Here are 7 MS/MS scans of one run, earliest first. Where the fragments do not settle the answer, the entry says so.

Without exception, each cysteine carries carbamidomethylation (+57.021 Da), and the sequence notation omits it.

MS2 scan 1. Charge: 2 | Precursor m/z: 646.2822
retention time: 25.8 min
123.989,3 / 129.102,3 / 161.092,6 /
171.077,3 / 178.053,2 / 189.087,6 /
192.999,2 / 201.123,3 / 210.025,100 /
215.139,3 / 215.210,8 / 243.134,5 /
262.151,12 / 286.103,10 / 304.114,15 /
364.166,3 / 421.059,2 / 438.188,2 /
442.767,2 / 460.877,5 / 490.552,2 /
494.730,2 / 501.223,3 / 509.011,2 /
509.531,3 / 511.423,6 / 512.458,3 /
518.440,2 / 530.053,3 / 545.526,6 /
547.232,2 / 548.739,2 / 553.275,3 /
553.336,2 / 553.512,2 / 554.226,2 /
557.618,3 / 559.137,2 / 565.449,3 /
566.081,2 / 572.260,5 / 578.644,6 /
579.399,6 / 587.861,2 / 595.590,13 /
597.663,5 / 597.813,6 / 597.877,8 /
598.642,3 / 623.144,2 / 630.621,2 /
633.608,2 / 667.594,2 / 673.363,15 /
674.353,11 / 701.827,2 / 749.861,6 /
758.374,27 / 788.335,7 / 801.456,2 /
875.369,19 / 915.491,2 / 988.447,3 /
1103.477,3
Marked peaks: 364.166 is y3+ | 501.223 is y4+ | 572.260 is y5+ | 788.335 is y7+ | 875.369 is y8+ | 438.188 is y8++ | 988.447 is y9+ | 494.730 is y9++ | 1103.477 is y10+ | 189.087 is b2+ | 304.114 is b3+ | 129.102 is y1-H2O+ | 171.077 is b2-H2O+ | 286.103 is b3-H2O+ | 161.092 is a2+
Proposed sequence: TSDLSSEAHCGK (99%)
Chemical formula: C50H82N16O22S
Precursor mass error: -0.9 ppm

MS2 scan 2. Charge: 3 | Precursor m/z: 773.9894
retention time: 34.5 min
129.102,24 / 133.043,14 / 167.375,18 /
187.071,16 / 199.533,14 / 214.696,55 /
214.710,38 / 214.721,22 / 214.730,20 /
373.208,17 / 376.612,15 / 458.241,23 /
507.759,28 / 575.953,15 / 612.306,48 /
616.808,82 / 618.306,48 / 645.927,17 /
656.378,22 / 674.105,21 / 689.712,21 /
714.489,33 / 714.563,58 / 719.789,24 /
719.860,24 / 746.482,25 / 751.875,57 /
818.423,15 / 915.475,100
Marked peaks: 373.208 is y3+ | 618.306 is y6+ | 818.423 is y8+ | 915.475 is y9+ | 458.241 is y9++ | 129.102 is y1-H2O+ | 133.043 is immonium C(cam)
Proposed sequence: EDGHSESSTCGEEPSISGTPEK (60%)

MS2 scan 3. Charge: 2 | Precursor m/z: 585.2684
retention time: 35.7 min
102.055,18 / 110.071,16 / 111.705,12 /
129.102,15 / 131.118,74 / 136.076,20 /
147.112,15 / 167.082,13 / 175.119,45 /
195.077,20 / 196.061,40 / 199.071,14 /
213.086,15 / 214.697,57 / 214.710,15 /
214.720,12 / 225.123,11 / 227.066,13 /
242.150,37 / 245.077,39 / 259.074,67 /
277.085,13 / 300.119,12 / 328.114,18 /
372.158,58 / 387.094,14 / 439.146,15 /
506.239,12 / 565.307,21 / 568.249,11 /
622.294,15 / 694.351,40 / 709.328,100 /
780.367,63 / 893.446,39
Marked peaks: 175.119 is y1+ | 622.294 is y5+ | 709.328 is y6+ | 780.367 is y7+ | 893.446 is y8+ | 277.085 is b2+ | 213.086 is b2-CH4SO+ | 259.074 is b2-H2O+ | 372.158 is b3-H2O+ | 102.055 is a1+
Proposed sequence: EM[+15.9949]LASCSSLR (99%)
Chemical formula: C45H80N14O18S2
Precursor mass error: +0.5 ppm
Source protein: Leucine--tRNA ligase, cytoplasmic (Lars1, Q8BMJ2)
Species: Mus musculus

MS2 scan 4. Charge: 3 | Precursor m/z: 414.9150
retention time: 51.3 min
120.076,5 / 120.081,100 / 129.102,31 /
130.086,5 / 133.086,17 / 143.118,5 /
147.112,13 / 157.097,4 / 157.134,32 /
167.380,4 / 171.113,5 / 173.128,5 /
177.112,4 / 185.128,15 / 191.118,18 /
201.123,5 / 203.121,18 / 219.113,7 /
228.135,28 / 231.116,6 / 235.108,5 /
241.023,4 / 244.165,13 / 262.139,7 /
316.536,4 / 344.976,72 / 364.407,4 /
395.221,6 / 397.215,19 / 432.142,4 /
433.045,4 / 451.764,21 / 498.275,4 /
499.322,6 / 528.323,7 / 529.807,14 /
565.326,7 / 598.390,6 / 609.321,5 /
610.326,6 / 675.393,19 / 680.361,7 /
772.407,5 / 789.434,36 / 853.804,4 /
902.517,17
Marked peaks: 147.112 is y1+ | 244.165 is y2+ | 528.323 is y4+ | 675.393 is y5+ | 789.434 is y6+ | 395.221 is y6++ | 902.517 is y7+ | 451.764 is y7++ | 529.807 is y9++ | 565.326 is y10++ | 185.128 is b2+ | 129.102 is y1-H2O+ | 130.086 is y1-NH3+ | 772.407 is y6-NH3+ | 157.134 is a2+ | 157.097 is internal GV | 228.135 is internal IN | 120.081 is immonium F
Proposed sequence: LAGVINFQRPK (99%)
Chemical formula: C57H95N17O14
Precursor mass error: -1.0 ppm
Source protein: 26S proteasome non-ATPase regulatory subunit 12 (Psmd12, Q9D8W5)
Species: Mus musculus

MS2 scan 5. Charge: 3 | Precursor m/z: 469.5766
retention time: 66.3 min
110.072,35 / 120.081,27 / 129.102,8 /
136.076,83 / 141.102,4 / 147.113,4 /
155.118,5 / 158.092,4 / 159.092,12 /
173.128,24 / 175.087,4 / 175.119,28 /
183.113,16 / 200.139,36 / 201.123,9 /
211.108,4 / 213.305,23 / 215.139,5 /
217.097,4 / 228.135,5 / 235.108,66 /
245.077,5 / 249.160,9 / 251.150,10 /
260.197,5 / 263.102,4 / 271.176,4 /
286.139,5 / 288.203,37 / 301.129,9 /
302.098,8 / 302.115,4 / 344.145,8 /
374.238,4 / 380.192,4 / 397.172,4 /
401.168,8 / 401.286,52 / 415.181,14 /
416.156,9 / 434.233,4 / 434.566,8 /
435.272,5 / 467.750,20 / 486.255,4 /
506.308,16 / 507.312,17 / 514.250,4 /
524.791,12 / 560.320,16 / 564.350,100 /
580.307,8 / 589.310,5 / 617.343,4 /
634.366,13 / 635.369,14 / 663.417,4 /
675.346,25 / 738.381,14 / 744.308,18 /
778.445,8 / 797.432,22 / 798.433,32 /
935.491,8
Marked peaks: 175.119 is y1+ | 288.203 is y2+ | 401.286 is y3+ | 564.350 is y4+ | 663.417 is y5+ | 778.445 is y6+ | 286.139 is b3+ | 415.181 is b4+ | 514.250 is b5+ | 744.308 is b7+ | 158.092 is y1-NH3+ | 271.176 is y2-NH3+ | 397.172 is b4-H2O+ | 486.255 is a5+ | 302.098 is internal GDE | 344.145 is internal DEV | 401.168 is internal GDEV | 136.076 is immonium Y
Proposed sequence: LGDEVDDVYLIR (99%)
Chemical formula: C62H99N15O22
Precursor mass error: -0.7 ppm
Source protein: G-rich sequence factor 1 (Grsf1, Q8C5Q4)
Species: Mus musculus
Further peaks fit a co-eluting peptide: NLELHYQAFLR/3 at m/z 468.59, with 228.135 is b2+ | 435.272 is y3+ | 506.308 is y4+ | 634.366 is y5+ | 797.432 is y6+

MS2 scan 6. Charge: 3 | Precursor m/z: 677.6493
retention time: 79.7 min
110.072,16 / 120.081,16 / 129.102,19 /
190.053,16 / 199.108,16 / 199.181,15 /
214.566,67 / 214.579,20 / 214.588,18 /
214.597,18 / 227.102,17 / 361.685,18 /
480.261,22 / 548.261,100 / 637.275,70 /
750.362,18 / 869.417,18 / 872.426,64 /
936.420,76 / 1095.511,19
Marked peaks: 480.261 is y3+ | 869.417 is y6+ | 1095.511 is y8+ | 548.261 is y8++ | 637.275 is b5+ | 750.362 is b6+ | 936.420 is b8+ | 129.102 is y1-H2O+ | 872.426 is b8-CH4SO+ | 199.108 is internal PE-CO | 227.102 is internal PE | 120.081 is immonium F
Proposed sequence: M[+15.9949]REFGIADPEEIM[+15.9949]WFK (90%)
Chemical formula: C92H135N21O27S2
Precursor mass error: -0.8 ppm

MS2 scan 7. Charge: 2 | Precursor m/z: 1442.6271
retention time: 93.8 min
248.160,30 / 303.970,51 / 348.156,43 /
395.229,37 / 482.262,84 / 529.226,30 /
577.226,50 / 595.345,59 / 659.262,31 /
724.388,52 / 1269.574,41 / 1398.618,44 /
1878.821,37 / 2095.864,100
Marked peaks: 248.160 is y2+ | 395.229 is y3+ | 482.262 is y4+ | 595.345 is y5+ | 724.388 is y6+ | 1269.574 is y11+ | 1398.618 is y12+ | 1878.821 is y16+ | 2095.864 is y18+ | 348.156 is b3+ | 577.226 is b5+ | 659.262 is b6-NH3+
Proposed sequence: FAENDVIGCFADFECGNDVELSFTK (90%)
Chemical formula: C126H182N30O44S2
Precursor mass error: +1.0 ppm
Source protein: Heterogeneous nuclear ribonucleoprotein U-like protein 1 (Hnrnpul1, Q8VDM6)
Species: Mus musculus

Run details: Sample: Mus musculus. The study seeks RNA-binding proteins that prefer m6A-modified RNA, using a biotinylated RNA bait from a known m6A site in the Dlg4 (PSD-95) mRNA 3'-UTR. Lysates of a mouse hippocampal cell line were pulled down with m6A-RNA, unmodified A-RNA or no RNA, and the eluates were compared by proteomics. Experimental condition: strain: mHippoE-2; material: hippocampal cell line lysate; extract: RNA pulldown, streptavidin-agarose, biotin elution. enzyme=trypsin. The data come from Q Exactive HF.